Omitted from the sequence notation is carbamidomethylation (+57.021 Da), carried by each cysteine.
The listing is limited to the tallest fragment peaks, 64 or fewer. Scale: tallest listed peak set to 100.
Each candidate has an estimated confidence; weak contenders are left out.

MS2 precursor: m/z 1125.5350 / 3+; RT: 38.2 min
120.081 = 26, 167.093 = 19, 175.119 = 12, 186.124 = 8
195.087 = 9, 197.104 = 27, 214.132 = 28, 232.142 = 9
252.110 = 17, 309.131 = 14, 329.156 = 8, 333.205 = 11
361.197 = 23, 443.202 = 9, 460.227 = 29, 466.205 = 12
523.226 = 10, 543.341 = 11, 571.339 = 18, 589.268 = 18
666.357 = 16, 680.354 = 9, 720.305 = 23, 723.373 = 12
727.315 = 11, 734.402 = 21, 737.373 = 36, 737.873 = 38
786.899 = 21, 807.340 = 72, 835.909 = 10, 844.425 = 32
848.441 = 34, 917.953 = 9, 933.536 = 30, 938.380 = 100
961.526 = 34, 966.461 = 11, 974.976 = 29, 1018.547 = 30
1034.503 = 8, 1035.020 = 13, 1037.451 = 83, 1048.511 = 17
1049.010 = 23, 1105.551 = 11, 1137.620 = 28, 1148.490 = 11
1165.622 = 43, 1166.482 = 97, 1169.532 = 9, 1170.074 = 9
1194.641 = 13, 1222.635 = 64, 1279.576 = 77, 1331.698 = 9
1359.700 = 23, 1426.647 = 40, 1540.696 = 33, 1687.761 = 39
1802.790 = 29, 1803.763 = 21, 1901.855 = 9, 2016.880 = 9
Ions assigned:
- y1 +R, 175.12
- y2 +G, 232.14
- y4 +NN, 460.23
- y5 +E, 589.27
- y6 +M, 720.31
- y7 +S, 807.34
- y8 +M, 938.38
- y9 +V, 1037.45
- y10 +E, 1166.48
- y11 +L, 1279.58
- y12 +F, 1426.65
- y13 +N, 1540.70
- y14 +F, 1687.76
- y15 +D, 1802.79
- y16 +V, 1901.86
- b2 +GR, 214.13
- b3 +F, 361.20
- b5 +PL, 571.34
- b6 +Y, 734.40
- b7 +N, 848.44
- b8 +L, 961.53
- b9 +G, 1018.55
- b10 +F, 1165.62
- b11 +G, 1222.64
- b12 +H, 1359.70
- b12^2, 680.35
- b13^2 +N, 737.37
- b14^2 +V, 786.90
- b15^2 +D, 844.43
- b16^2 +F, 917.95
- b17^2 +N, 974.98
- b18^2 +F, 1048.51
- y3-NH3, 329.16
- y4-NH3, 443.20
- y10-H2O, 1148.49
- b2-NH3, 197.10
- b15-NH3^2, 835.91
- b17-NH3^2, 966.46
- a3, 333.21
- a5, 543.34
- a8, 933.54
- a10, 1137.62
- a11, 1194.64
- a12, 1331.70
- int GH-CO, 167.09
- int GH, 195.09
- int HN, 252.11
- int GHN, 309.13
- int HNVD, 466.21
- immonium F, 120.08
- b13^2 iso1, 737.87
- b18^2 iso1, 1049.01
Top hit: GRFPLYNLGFGHNVDFNFLEVMSMENNGR
Est. probability: 99%
Could also be: none in contention
Elemental formula: C151H220N42O43S2
Matched intensity: 92%
Cleavages seen: 25 of 28
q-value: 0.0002
Protein: Inter-alpha-trypsin inhibitor heavy chain H1 (ITIH1, P19827)
Species: Homo sapiens
Order taken from the database: G1-R2, P4-L5

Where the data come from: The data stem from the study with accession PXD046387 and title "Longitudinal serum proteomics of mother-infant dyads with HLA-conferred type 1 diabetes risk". Source organism: Homo sapiens. Sample details: material: serum; clinical group: HLA-conferred type 1 diabetes risk; time: time of delivery. Enzyme used for proteolysis: trypsin. MS instrument: Q Exactive HF | fragmentation: HCD.